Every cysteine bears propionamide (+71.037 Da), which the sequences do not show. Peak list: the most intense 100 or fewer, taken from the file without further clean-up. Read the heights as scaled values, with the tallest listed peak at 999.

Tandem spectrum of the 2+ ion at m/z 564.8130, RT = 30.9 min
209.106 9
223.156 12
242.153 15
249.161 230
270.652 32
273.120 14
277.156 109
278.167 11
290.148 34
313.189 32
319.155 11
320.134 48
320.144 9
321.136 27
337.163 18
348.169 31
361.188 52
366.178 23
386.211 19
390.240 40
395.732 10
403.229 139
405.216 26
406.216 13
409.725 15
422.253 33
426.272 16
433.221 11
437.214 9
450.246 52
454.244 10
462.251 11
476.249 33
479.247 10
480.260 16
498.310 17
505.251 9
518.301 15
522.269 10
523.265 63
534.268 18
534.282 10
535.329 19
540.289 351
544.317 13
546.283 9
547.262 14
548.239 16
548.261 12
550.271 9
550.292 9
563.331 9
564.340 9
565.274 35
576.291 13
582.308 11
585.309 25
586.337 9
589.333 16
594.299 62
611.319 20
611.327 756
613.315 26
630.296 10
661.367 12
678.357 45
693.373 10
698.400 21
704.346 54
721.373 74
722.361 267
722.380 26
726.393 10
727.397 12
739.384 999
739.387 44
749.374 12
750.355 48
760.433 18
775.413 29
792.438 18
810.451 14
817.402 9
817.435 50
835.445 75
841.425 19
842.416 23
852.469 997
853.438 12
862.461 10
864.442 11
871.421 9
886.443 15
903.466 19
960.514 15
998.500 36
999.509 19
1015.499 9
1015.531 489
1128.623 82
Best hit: IYIQAHIDR (confidence 99%)
PTMs: none; Chemical formula: C51H81N15O14; Mass error: +2.4 ppm; Share of listed intensity explained: 82%; Species: Homo sapiens
Fragment assignments: 290.148 (y2), 403.229 (y3), 540.289 (y4), 270.652 (y4 2+), 611.327 (y5), 739.384 (y6), 852.469 (y7), 1015.531 (y8), 277.156 (b2), 390.240 (b3), 518.301 (b4), 589.333 (b5), 726.393 (b6), 273.120 (y2-NH3), 386.211 (y3-NH3), 522.269 (y4-H2O), 523.265 (y4-NH3), 594.299 (y5-NH3), 721.373 (y6-H2O), 722.361 (y6-NH3), 361.188 (y6-H2O 2+), 835.445 (y7-NH3), 998.500 (y8-NH3), 249.161 (a2), 698.400 (a6), 1128.623 (prec), 313.189 (IQA internal), 337.163 (QAH internal), 366.178 (HID internal), 405.216 (YIQ internal), 437.214 (AHID internal), 450.246 (IQAH internal), 476.249 (YIQA internal), 406.216 (YIQ internal iso1), 722.380 (y6-H2O iso1), 999.509 (y8-NH3 iso1)

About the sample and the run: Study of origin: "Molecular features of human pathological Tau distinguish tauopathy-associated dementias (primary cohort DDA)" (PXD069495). Taxon: Homo sapiens. Experimental condition: material: cerebral cortex; clinical group: chronic traumatic encephalopathy; extract: sarkosyl-insoluble fraction. Proteins were proteolysed with trypsin. Spectrometer: timsTOF Pro.